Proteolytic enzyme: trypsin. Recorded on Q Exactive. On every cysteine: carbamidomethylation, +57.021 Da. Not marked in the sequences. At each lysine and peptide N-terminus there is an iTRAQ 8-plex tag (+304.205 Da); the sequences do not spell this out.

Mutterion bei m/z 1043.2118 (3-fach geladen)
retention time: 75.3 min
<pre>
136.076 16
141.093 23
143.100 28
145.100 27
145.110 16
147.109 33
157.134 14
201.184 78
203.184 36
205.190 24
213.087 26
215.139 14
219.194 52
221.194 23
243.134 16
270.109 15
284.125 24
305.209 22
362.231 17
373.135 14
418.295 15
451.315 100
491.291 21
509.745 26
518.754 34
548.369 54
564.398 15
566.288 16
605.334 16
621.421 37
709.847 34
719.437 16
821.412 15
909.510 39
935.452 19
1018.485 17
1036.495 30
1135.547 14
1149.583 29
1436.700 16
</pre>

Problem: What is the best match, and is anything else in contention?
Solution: {"WNTDNTLGTEIAIEDQICQGLK": "99%"}

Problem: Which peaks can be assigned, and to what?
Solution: {"451.315": "y1", "909.510": "y5", "621.421": "y3", "1036.495": "b6", "1149.583": "b7", "491.291": "b1", "935.452": "b5", "1018.485": "b6-18", "605.334": "b2", "1436.700": "b10", "564.398": "y2", "821.412": "b4", "373.135": "int. EDQ"}